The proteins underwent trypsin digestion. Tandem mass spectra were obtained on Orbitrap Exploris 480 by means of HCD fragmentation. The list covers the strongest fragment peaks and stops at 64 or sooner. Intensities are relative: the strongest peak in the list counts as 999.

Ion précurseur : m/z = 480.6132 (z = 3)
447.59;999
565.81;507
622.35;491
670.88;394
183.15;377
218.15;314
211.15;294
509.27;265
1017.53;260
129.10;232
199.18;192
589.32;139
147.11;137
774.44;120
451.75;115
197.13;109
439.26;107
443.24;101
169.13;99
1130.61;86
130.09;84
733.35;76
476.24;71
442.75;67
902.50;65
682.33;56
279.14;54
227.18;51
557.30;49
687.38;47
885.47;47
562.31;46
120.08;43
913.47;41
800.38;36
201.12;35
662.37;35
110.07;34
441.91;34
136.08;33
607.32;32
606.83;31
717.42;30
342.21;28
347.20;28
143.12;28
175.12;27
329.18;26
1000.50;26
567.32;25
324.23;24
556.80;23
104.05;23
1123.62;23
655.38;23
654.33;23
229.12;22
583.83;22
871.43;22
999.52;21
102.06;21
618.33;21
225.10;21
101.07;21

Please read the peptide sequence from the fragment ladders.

Precursor at m/z 480.6132 and 3+, hence neutral mass 1438.818 Da.

We read the y series from the C-terminus, starting from water plus a proton (19.018):
y1 147.11: +128.09 = K
y2 218.15: +71.04 = A
y3 347.20: +129.05 = E
y5 589.32: +242.12 = maybe E + L/I, or K + N, or N + Q; order not shown
y6 717.42: +128.10 = K
y7 774.44: +57.02 = G
y8 902.50: +128.06 = Q
y9 1017.53: +115.03 = D
y10 1130.61: +113.08 = L/I
MH+ exceeds the last y ion by 309.22, corresponding to residues not identified by this step

The steps fix {309.22}LDQGK{242.12}EAK, where a mass stands for residues that they leave open. Leu and Ile weigh the same, so both are written L.

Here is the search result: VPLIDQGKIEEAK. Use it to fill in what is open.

- VPL: calculated 309.205, observed 309.22
- IE: calculated 242.127, observed 242.12
Whole peptide: calculated 1438.803 Da, measured 1438.818.

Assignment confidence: very strong
Peak identities: imm Q (101.07), imm E (102.06), y1-H2O (129.10), y1-NH3 (130.09), y1 (147.11), a2 (169.13), int. PL-CO (183.15), b2 (197.13), int. LI-CO (199.18), y2-NH3 (201.12), int. PL (211.15), y2 (218.15), int. LI (227.18), int. ID (229.12), int. PLI (324.23), y3-H2O (329.18), int. LID (342.21), y3 (347.20), int. PLID (439.26), y8-H2O++ (442.75), y8-NH3++ (443.24), y12+++ (447.59), y8++ (451.75), y9++ (509.27), y10-H2O++ (556.80), y10-NH3++ (557.30), y10++ (565.81), y5 (589.32), y11++ (622.35), y12-NH3++ (662.37), y12++ (670.88), y6 (717.42), y7 (774.44), y8-NH3 (885.47), y8 (902.50), y9-H2O (999.52), y9-NH3 (1000.50), y9 (1017.53), y10 (1130.61)